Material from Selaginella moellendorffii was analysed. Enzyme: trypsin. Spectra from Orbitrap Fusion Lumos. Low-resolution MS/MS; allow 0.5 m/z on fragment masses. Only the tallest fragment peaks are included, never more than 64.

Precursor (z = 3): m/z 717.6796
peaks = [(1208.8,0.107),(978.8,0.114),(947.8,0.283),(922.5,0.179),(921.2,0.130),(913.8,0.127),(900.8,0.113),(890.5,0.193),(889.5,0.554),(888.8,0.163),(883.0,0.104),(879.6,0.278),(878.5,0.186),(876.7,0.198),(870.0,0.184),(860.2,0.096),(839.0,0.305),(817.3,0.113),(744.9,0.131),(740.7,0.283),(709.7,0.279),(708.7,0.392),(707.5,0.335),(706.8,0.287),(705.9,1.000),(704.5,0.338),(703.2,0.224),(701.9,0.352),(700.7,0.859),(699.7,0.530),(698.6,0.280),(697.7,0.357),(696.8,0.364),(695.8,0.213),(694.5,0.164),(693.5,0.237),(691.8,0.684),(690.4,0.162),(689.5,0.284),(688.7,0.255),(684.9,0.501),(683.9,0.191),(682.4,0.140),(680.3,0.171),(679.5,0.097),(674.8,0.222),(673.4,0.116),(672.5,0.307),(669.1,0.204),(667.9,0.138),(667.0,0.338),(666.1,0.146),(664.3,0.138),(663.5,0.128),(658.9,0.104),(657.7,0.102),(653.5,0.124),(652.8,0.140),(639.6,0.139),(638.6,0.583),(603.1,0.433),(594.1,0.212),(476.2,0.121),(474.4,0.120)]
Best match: DVAGHGTHVASTAAGM(ox)PVSGANK
Chance of being right: 90%
Formula: C88H143N29O32S | Calculated mass: 2150.0175 Da | Error: -0.2 ppm | Share of listed intensity explained: 16% | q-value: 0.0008 | Order not fixed by the main ion series: D1-A13, P17-K23
Fragment ions:
672.5: y7
876.7: y9
947.8: y10
603.1: b13²⁺
667.0: b15²⁺
740.7: b16²⁺
638.6: b14²⁺ or b7
673.4: y7 iso1